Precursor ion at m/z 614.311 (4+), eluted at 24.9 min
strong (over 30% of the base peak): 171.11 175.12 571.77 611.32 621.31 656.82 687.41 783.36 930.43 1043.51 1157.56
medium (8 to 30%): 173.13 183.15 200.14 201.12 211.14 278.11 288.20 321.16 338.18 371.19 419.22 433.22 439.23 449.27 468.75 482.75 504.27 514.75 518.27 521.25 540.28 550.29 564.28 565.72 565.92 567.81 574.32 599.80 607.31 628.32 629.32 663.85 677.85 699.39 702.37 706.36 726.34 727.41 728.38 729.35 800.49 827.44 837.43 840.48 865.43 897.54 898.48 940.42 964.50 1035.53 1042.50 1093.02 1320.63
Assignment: VAVTGGIRQDHYNIFGDATTYR
Probability correct: 99%
Modified residues: none
Formula: C108H164N32O34
Explained intensity: 45%
Bonds covered: 14 of 21
Measured neutral mass: 2453.215 Da
Order taken from the database: V1-A2, G5-H11
Assigned peaks: y8 at 930.43, y7 at 783.36, y5 at 611.32, b2 at 171.11, y1 at 175.12, y9 at 1043.51, y10 at 1157.56, y4 at 540.28, b13++ at 706.36, y3 at 439.23, y6 at 726.34, int YN at 278.11, int VT at 201.12, int VT-CO at 173.13, y19++ at 1093.02, y2-NH3 at 321.16, y2 at 338.18, y18++ at 1042.50, y11 at 1320.63, b11++ at 567.81

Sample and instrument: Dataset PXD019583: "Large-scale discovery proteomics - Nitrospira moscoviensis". The material is from Nitrospira moscoviensis. Proteins were digested with trypsin. Note that the instrument was Q Exactive.